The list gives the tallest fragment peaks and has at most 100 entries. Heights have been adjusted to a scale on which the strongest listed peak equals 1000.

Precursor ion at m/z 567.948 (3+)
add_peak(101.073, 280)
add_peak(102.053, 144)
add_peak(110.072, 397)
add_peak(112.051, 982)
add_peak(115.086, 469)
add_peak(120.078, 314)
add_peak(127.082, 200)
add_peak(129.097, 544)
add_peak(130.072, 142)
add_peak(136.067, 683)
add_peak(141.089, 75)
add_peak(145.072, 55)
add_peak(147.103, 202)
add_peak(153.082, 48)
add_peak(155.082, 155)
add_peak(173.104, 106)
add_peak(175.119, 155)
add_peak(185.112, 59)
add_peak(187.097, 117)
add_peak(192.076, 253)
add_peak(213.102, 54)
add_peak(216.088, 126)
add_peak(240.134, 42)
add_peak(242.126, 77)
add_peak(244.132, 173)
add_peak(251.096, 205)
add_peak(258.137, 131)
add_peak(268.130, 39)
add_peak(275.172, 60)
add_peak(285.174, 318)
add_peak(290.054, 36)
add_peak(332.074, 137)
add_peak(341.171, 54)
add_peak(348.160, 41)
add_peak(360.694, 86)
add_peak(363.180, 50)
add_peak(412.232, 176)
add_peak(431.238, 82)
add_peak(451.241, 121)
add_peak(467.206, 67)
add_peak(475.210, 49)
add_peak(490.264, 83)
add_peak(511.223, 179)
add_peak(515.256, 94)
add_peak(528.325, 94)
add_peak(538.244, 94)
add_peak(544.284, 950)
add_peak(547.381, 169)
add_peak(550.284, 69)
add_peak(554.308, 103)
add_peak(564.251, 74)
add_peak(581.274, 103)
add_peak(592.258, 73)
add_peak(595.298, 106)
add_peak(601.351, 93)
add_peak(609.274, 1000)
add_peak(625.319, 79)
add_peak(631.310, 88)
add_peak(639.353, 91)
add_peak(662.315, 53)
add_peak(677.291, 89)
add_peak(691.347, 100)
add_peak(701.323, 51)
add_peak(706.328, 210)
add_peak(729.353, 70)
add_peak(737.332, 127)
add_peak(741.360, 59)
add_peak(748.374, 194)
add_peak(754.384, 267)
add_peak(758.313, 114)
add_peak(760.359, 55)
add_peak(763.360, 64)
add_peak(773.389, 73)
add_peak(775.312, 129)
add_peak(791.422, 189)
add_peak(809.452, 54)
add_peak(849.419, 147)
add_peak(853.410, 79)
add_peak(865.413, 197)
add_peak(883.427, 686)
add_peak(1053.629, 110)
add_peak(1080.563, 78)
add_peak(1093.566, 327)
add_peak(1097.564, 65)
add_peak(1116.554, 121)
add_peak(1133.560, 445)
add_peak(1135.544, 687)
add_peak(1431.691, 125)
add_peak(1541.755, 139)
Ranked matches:
- AAQSHNPIEDNLHQK, high, 99%
Modifications: none
Elemental formula: C71H112N24O25
Cleavages seen: 8 of 14
Measured neutral mass: 1700.822 Da
Stretches of unproven order: A1-Q3, S4-N6, N11-L12, Q14-K15
Fragment matches:
  110.072 H immonium
  115.086 a2
  275.172 y2
  412.232 y3
  595.298 y10-18^2
  609.274 b6
  639.353 y5
  706.328 b7
  754.384 y6
  865.413 y7-18
  883.427 y7
  1093.566 y9
  1431.691 y12
  1541.755 y13-18

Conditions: Proteins were subjected to digestion with trypsin.